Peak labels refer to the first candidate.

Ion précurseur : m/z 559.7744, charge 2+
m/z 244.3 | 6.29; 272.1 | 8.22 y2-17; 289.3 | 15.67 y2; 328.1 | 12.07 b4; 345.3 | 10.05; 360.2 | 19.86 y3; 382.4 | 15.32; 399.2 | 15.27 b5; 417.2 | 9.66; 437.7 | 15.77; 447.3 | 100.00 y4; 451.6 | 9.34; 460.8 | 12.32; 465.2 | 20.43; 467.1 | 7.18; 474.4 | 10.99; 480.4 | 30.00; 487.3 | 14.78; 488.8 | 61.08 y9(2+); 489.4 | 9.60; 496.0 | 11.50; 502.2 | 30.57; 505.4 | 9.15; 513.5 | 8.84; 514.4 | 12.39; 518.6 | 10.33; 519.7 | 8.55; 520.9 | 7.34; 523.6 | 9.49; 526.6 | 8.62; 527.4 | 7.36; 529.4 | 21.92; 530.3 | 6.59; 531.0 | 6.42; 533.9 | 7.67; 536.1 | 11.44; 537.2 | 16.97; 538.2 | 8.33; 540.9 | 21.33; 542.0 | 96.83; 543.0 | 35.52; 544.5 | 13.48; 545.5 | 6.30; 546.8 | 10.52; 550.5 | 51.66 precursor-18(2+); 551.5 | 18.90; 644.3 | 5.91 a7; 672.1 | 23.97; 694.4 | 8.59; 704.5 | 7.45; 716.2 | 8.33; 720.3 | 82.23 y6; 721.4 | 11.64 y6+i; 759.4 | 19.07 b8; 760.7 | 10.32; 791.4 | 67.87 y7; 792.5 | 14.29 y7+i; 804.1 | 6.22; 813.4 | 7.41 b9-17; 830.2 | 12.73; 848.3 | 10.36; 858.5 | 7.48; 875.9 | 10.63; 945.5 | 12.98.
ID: AAGQAC(+57.02)ISANR
Assignment confidence: 99%
Runners-up: none found
Mods: carbamidomethylation on C6
Chemical formula: C43H75N17O16S
Calculated mass: 1117.5298 Da
Precursor mass error: +3.9 ppm
Intensity explained: 41%
Protein match: Aldehyde dehydrogenase, putative (Tb10.70.0630, Q38AY7)
Measured neutral mass: 1117.534 Da
Stretches of unproven order: G3-Q4, C6-I7, N10-R11

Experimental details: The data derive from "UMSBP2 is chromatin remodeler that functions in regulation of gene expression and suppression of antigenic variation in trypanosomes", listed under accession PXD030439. Sampled organism(s): Trypanosoma brucei. Recorded for this sample: material: cell lysate; treatment: affinity pull-down with TbUMSBP2 bait; extract: high-salt eluate, SDS-PAGE gel band, tryptic digest. Digestion of the proteins employed trypsin. Which instrument and fragmentation? LTQ Orbitrap and CID. Fragment tolerance: 0.5 m/z.